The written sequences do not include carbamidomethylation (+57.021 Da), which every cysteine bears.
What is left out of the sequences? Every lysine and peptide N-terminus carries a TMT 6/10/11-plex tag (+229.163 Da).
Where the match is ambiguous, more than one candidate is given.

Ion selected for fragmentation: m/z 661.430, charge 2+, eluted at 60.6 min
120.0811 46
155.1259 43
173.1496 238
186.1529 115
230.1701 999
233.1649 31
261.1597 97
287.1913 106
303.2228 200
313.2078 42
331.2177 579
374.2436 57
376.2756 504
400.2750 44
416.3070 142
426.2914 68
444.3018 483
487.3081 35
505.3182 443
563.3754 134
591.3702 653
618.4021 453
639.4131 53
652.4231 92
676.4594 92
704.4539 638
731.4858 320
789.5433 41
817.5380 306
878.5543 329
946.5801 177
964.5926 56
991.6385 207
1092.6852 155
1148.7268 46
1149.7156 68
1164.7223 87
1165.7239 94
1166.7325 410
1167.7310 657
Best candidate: TLFLIEK - 0.65; TIFLLEK - 0.35
Matched peaks for the leading candidate:
120.0811 46 immonium F
155.1259 43 unknown
173.1496 238 unknown
186.1529 115 unknown
230.1701 999 whole tag
233.1649 31 LF-28 internal
261.1597 97 LF internal
287.1913 106 unknown
303.2228 200 a1
313.2078 42 unknown
331.2177 579 b1
374.2436 57 LFL internal
376.2756 504 y1
400.2750 44 unknown
416.3070 142 a2
426.2914 68 b2-18
444.3018 483 b2
487.3081 35 y2-18
505.3182 443 y2
563.3754 134 a3
591.3702 653 b3
618.4021 453 y3
639.4131 53 unknown
652.4231 92 precursor-18^2
676.4594 92 a4
704.4539 638 b4
731.4858 320 y4
789.5433 41 a5
817.5380 306 b5
878.5543 329 y5
946.5801 177 b6
964.5926 56 unknown
991.6385 207 y6
1092.6852 155 unknown
1148.7268 46 unknown
1149.7156 68 unknown
1164.7223 87 unknown
1165.7239 94 unknown
1166.7325 410 unknown
1167.7310 657 unknown

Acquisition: The sample was sourced from Rattus norvegicus. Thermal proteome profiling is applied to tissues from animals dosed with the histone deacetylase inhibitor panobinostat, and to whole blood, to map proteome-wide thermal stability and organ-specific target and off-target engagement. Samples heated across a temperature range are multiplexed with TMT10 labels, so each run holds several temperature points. The proteins had been digested by trypsin. Instrument used: Q Exactive. Fragmentation used: HCD.